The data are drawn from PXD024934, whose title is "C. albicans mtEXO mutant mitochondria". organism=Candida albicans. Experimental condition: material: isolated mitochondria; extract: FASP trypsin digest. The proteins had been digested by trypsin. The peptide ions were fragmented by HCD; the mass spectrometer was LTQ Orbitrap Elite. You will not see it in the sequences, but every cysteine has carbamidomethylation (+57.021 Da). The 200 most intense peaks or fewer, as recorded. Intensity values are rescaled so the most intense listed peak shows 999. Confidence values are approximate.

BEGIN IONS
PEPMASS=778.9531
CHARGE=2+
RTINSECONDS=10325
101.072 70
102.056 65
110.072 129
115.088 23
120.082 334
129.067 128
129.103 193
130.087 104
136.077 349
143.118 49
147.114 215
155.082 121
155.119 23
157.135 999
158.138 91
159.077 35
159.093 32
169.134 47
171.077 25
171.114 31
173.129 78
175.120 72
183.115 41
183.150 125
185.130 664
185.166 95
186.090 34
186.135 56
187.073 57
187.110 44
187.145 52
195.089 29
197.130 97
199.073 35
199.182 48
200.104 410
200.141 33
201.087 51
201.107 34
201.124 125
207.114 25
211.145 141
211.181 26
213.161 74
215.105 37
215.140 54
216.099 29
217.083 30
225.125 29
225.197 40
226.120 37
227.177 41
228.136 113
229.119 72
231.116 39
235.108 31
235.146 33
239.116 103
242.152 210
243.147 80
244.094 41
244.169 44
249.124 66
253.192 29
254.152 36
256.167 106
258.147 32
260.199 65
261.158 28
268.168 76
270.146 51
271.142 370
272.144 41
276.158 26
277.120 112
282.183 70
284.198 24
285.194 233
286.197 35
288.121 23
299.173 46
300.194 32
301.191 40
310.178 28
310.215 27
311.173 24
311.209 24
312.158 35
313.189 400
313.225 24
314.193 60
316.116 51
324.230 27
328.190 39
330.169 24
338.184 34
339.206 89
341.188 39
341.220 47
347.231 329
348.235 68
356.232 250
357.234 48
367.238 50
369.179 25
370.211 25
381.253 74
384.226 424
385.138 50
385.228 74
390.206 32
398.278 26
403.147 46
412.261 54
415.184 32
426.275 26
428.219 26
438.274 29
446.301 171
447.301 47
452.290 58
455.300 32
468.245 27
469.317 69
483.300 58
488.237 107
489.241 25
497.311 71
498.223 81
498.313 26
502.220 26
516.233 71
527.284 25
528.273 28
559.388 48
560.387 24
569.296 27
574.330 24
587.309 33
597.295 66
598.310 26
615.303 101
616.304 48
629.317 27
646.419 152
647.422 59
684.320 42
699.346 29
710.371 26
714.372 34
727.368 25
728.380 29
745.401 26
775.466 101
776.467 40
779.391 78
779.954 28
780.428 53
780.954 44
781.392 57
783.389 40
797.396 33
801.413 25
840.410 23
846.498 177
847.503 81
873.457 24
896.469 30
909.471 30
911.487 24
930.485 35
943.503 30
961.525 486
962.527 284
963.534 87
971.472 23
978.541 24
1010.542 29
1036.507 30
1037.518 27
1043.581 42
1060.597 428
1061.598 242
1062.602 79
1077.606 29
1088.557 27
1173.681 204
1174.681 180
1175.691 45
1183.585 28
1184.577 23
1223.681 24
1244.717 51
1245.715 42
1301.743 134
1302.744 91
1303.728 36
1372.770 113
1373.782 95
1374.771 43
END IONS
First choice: AIAGALVDAESLVSLK
P(correct): 0.99
PTMs: none | Calculated monoisotopic mass: 1555.8821 Da | Precursor mass error: +6.1 ppm | Intensity explained: 61% | Bonds covered: 14 of 15 | Organism: Candida albicans
Fragment matches: y1 = 147.114; y2 = 260.199; y3 = 347.231; y4 = 446.301; y5 = 559.388; y6 = 646.419; y7 = 775.466; y8 = 846.498; y9 = 961.525; y10 = 1060.597; y11 = 1173.681; y12 = 1244.717; y13 = 1301.743; y14 = 1372.770; b2 = 185.130; b3 = 256.167; b4 = 313.189; b5 = 384.226; b6 = 497.311; b10 = 911.487; y1-H2O = 129.103; y1-NH3 = 130.087; a2 = 157.135; a4 = 285.194; a5 = 356.232; a6 = 469.317; int AG-CO = 101.072; int AG = 129.067; int DA-CO = 159.077; int SL-CO = 173.129; int SL-H2O = 183.115; int LV-CO = 185.166; int DA = 187.073; int VS = 187.110; int ES-H2O = 199.073; int AGA = 200.104; int AE = 201.087; int SL = 201.124; int LV = 213.161; int VD = 215.105; int ES = 217.083; int IAG = 242.152; int SLV-H2O = 282.183; int ALV = 284.198; int AES = 288.121; int SLV = 300.194; int ESL-H2O = 312.158; int DAE = 316.116; int LVD = 328.190; int ESL = 330.169; int GALV = 341.220; int DAES = 403.147; int VDAE = 415.184; immonium E = 102.056; a2 iso1 = 158.138; b2 iso1 = 186.135; int AGA iso1 = 201.107; a4 iso1 = 286.197; b4 iso1 = 314.193; y3 iso1 = 348.235; a5 iso1 = 357.234; b5 iso1 = 385.228; y4 iso1 = 447.301; b6 iso1 = 498.313; y5 iso1 = 560.387; y6 iso1 = 647.422; y7 iso1 = 776.467; y8 iso1 = 847.503; y9 iso1 = 962.527; y9 iso2 = 963.534; y10 iso1 = 1061.598; y10 iso2 = 1062.602; y11 iso1 = 1174.681; y11 iso2 = 1175.691; y12 iso1 = 1245.715; y13 iso1 = 1302.744; y14 iso1 = 1373.782